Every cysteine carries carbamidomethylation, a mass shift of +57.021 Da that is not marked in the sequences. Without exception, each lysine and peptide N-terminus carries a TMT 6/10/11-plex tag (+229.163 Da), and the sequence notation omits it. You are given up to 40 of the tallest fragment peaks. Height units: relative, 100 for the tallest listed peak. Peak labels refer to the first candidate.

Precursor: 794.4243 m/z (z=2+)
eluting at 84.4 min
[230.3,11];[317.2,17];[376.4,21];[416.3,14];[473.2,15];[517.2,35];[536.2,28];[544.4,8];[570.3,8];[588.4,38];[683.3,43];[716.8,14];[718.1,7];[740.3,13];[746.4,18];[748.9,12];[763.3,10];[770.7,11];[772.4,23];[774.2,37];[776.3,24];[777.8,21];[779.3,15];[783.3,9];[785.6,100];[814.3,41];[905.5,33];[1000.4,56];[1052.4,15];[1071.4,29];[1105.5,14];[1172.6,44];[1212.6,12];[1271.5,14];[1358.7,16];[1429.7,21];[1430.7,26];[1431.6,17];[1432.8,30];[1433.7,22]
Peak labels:
mz,ion
376.4,y1
536.2,y2
683.3,y3
814.3,y4
1000.4,y5
1071.4,y6
1172.6,y7
1271.5,y8
317.2,b1
416.3,b2
517.2,b3
588.4,b4
774.2,b5
905.5,b6
1052.4,b7
1212.6,b8
570.3,b4-H2O
746.4,a5
785.6,precursor-H2O++
Suggested sequence: SVTAWMFCK (confident)
PTMs: only the fixed ones
Formula: C67[13C]8H116N14[15N]2O17S2
Precursor mass error: -0.9 ppm
Matched intensity: 64%
Cleavages seen: 8 of 8
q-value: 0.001
Source protein: 2-aminomuconic semialdehyde dehydrogenase (Aldh8a1, Q8BH00)
Observed mass: 1586.834 Da

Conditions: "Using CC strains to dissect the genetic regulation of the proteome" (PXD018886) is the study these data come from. The biological source of the sample is Mus musculus. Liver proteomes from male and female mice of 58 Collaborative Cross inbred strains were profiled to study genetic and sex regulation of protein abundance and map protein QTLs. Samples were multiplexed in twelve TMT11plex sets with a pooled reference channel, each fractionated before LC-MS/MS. Sample conditions: material: liver; strain: Collaborative Cross inbred strains (mixed); mixed: 10 Collaborative Cross mice of both sexes plus pooled reference channel. The protease used was trypsin. The peptide ions were fragmented by CID; the mass spectrometer was Orbitrap Fusion Lumos. Fragments were measured at unit resolution, so match them within 0.5 m/z.